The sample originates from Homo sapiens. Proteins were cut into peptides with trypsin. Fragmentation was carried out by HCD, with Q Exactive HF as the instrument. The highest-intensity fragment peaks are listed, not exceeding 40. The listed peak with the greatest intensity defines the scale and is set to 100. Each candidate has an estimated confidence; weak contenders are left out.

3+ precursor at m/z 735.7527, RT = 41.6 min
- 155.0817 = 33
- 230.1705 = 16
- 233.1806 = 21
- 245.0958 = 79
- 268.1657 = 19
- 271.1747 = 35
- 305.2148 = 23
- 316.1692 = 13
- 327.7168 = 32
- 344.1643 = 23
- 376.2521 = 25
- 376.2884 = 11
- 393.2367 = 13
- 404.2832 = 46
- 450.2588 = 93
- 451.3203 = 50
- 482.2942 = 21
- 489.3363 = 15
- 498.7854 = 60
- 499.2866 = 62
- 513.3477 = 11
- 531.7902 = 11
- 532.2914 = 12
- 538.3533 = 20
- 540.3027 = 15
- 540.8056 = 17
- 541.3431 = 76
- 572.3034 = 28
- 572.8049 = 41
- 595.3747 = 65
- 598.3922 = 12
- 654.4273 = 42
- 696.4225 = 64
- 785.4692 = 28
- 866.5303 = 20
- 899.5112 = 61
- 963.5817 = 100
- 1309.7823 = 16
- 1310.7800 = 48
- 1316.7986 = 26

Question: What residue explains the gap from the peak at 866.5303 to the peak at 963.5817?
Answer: The residue matching the gap of 97.0514 is proline (P), residue mass 97.0528.

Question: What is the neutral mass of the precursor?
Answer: M = (m/z − 1.00728) × 3 = 2204.236 Da.

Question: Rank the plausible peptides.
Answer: (tmtpro)-VHLMNPM(ox)VPGLTGSK(tmtpro)
Match confidence: 99%
Runners-up: n/a

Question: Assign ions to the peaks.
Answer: 155.08 [int. PG], 245.10 [int. PM(ox)], 268.17 [int. PGL], 271.17 [b2²⁺], 305.21 [tag ion], 327.72 [b3²⁺], 344.16 [int. PM(ox)V], 376.29 [a1], 393.24 [b4²⁺], 404.28 [b1], 450.26 [b5²⁺], 451.32 [y1], 482.29 [y7²⁺], 498.79 [b6²⁺], 499.29 [b6²⁺+i], 513.35 [a2], 538.35 [y2], 541.34 [b2], 572.30 [b7²⁺], 595.37 [y3], 654.43 [b3], 696.42 [y4], 785.47 [b4], 866.53 [y6], 899.51 [b5], 963.58 [y7]

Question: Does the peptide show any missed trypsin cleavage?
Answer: No, none.

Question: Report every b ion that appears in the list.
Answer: b1, b2, b3, b4, b5, b6 and b7.

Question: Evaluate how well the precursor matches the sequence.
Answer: Error in ppm: +2.5 (calculated m/z 735.7508).

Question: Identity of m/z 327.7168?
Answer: The peak at m/z 327.7168 comes from b3²⁺, that is, the first 3 residues (VHL), charge 2+.